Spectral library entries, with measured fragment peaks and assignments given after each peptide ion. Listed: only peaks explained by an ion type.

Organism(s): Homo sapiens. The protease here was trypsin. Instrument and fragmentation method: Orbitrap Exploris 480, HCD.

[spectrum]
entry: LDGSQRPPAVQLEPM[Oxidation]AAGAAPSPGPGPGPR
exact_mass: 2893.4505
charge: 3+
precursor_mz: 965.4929
|m/z (Th)|int [%]|ion|
|-----|-----|-----|
|918.477|100.0|y10|
|1391.729|69.2|b13|
|1117.575|42.0|y13|
|989.514|25.8|y11|
|245.096|21.1|internal PM[Oxidation]|
|316.132|18.3|internal PM[Oxidation]A|
|752.371|18.3|y17(2+)|
|1188.613|18.0|y14|
|734.394|16.9|y8|
|387.170|13.4|internal PM[Oxidation]AA|
|1439.729|13.0|y17-CH4SO|
|1363.726|12.8|a13|
|1021.541|12.6|b10|
|657.329|12.1|b6|
|1259.647|11.5|y15|
|1503.747|11.5|y17|
|575.306|11.0|b11(2+)|
|1149.599|10.8|b11|
|1060.547|9.9|y12|
|1262.688|8.6|b12|
|367.702|8.2|y8(2+)|
|459.742|6.4|y10(2+)|
|515.228|6.2|internal PM[Oxidation]AAGA|
|444.188|5.6|internal PM[Oxidation]AAG|
|821.423|4.9|y9|
|631.846|4.3|b12(2+)|
|272.172|4.2|y2|
|696.365|3.8|b13(2+)|
|1234.692|3.8|a12|
|580.318|3.8|y6|
|720.375|3.7|y17-CH4SO(2+)|
|451.232|3.7|y10-NH3(2+)|
|371.195|3.4|internal QLE|
|522.270|3.4|y12-NH3(2+)|
|993.546|3.2|a10|
|252.136|2.9|internal PGP|
|853.933|2.9|b16(2+)|
|889.447|2.7|b17(2+)|
|175.119|2.5|y1|
|566.796|2.5|b11-NH3(2+)|
|185.092|2.4|internal PS|
|637.336|2.4|y7|
|717.370|2.4|y8-NH3|
ID confidence: near certain, 99%

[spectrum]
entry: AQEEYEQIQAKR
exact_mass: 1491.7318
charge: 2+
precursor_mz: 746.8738
|m/z (Th)|int [%]|ion|
|-----|-----|-----|
|1293.645|100.0|y10|
|200.104|86.4|b2|
|1035.562|81.1|y8|
|872.499|57.0|y7|
|1164.600|52.4|y9|
|175.120|46.1|y1|
|615.394|38.4|y5|
|183.077|34.1|b2-NH3|
|502.311|31.2|y4|
|329.147|24.4|b3|
|312.122|19.6|b3-NH3|
|136.076|17.6|imm. Y|
ID confidence: near certain, 99%

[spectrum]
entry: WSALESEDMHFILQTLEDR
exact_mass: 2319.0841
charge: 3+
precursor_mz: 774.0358
|m/z (Th)|int [%]|ion|
|-----|-----|-----|
|159.092|100.0|imm. W|
|120.081|79.3|imm. F|
|1134.616|53.0|y9|
|874.463|48.1|y7|
|987.547|47.0|y8|
|175.119|36.0|y1|
|1271.669|28.5|y10|
|761.379|27.3|y6|
|327.145|25.1|b3-H2O|
|215.139|22.1|internal TL|
|867.413|20.9|y14(2+)|
|633.321|20.1|y5|
|1067.517|16.2|y18(2+)|
|1023.995|16.1|y17(2+)|
|636.341|14.9|y10(2+)|
|743.369|14.5|y6-H2O|
|274.119|14.3|b2|
|931.940|13.7|y15(2+)|
|243.134|13.5|internal LE|
|290.147|11.7|y2|
|532.271|11.2|y4|
|246.122|10.9|a2|
|923.432|10.7|y15-H2O(2+) 13C|
|256.108|10.5|b2-H2O|
|922.929|8.4|y15-H2O(2+)|
|345.156|7.7|b3|
|261.160|7.6|internal FI|
ID confidence: near certain, 99%

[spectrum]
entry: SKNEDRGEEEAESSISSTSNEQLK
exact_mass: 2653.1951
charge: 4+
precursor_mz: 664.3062
|m/z (Th)|int [%]|ion|
|-----|-----|-----|
|993.484|100.0|y9|
|718.372|82.5|y6|
|623.269|81.7|b11(2+)|
|687.791|79.0|b12(2+)|
|129.102|77.9|y1-H2O|
|765.819|77.0|b14-H2O(2+)|
|906.452|60.6|y8|
|819.419|58.7|y7|
|722.302|55.9|b13-H2O(2+)|
|774.823|54.5|b14(2+)|
|731.306|45.9|b13(2+)|
|587.751|39.9|b10(2+)|
|631.344|29.8|y5|
|147.113|25.1|y1|
|216.134|24.4|b2|
|201.087|16.8|internal EA|
|173.129|15.5|internal SI-CO|
|130.086|14.5|y1-NH3|
|157.061|14.4|internal SS-H2O|
|147.077|14.1|internal SS-CO|
|517.298|13.5|y4|
|388.255|13.5|y3|
|679.285|13.4|b12-H2O(2+) 13C|
|258.109|13.4|internal EQ|
|201.123|12.7|internal SI|
|1174.499|12.6|b10|
|260.196|12.5|y2|
|678.786|11.7|b12-H2O(2+)|
|1245.527|11.2|b11|
|459.175|11.1|internal EEEA|
|401.210|11.1|y7-H2O(2+)|
|175.071|10.3|internal SS|
|171.077|10.1|internal ST-H2O|
|240.098|9.8|internal EQ-H2O|
|189.088|9.2|internal ST|
|1374.574|8.8|b12|
|371.233|8.6|y3-NH3|
|975.477|8.6|y9-H2O|
|523.229|8.5|b9(2+)|
|161.092|8.4|internal ST-CO|
|578.744|8.3|b10-H2O(2+)|
ID confidence: near certain, 99%